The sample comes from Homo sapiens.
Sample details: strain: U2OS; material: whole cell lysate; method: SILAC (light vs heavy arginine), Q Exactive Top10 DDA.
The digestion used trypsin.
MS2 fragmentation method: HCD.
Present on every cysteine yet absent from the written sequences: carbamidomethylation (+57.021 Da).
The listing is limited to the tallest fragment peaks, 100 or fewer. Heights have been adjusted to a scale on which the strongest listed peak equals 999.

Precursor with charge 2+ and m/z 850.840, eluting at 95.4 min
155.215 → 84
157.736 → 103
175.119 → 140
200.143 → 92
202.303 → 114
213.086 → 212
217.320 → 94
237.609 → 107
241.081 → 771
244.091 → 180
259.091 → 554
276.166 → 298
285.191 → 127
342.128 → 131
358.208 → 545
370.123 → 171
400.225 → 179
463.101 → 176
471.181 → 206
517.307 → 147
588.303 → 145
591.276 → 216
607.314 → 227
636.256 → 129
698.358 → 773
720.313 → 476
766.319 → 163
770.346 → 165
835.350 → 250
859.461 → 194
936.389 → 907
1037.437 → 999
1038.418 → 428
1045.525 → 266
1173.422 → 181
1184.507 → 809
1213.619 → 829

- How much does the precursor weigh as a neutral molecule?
  1699.665 Da [(m/z − 1.00728) × 2].

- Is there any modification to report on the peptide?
  None.

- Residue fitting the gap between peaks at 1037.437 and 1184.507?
  gap=147.070; residue=phenylalanine (F); residue mass=147.068

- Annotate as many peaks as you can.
  * 175.119 = y1
* 276.166 = y2
* 591.276 = y5
* 720.313 = y6
* 835.350 = y7
* 936.389 = y8
* 1037.437 = y9
* 1184.507 = y10
* 259.091 = b2
* 241.081 = b2-H2O
* 370.123 = b3-H2O

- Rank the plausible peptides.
  EEEEFTTDEADETR
How sure: 0.99

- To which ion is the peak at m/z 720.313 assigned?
  Ion: y6. m/z: 720.313. Corresponds to the last 6 residues (EADETR), charge 1+.

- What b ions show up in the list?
  b2.